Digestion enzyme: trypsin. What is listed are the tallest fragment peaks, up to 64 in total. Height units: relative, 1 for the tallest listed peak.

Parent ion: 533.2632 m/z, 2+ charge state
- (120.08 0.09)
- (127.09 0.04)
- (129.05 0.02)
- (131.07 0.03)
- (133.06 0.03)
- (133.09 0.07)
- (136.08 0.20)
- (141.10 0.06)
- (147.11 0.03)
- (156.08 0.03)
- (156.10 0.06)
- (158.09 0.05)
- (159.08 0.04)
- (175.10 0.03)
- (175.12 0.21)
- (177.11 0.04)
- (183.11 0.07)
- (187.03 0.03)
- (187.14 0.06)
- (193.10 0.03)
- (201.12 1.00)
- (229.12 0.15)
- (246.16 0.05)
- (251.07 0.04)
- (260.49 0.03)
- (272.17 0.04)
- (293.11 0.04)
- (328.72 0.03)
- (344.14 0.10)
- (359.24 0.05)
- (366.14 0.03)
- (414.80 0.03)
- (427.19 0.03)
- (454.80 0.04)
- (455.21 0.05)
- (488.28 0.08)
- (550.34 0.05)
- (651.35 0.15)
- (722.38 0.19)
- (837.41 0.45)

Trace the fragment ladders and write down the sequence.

The 2+ precursor at m/z 533.2632 corresponds to a neutral mass of 1064.512 Da.

y series read C-terminus first; origin at water plus a proton (19.018):
y1 175.12: +156.10 = R
y2 246.16: +71.04 = A
y3 359.24: +113.08 = L/I
y4 488.28: +129.04 = E
y5 651.35: +163.07 = Y
y6 722.38: +71.03 = A
y7 837.41: +115.03 = D
End of the y ladder to MH+: 228.11 = tentatively D + L/I, or E + V, or M + P, order unknown

From the N-terminus, the b series, with one proton (1.007) as its origin:
b2 229.12: +228.11 = tentatively D + L/I, or E + V, or M + P, order unknown
b3 344.14: +115.02 = D

These steps get as far as [228.11 Da]DAYELAR, leaving the gaps open. Read L as L or I.

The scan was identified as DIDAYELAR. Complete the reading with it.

Gap 228.11 -> DI (228.111)
Its calculated mass is 1064.514 Da, and the precursor gives 1064.512.

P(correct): 99%
Identified fragments: 201.12 = a2, 837.41 = y7, 175.12 = y1, 136.08 = immonium Y, 722.38 = y6, 651.35 = y5, 229.12 = b2, 344.14 = b3, 488.28 = y4, 359.24 = y3, 246.16 = y2, 158.09 = y1-17, 293.11 = internal-YE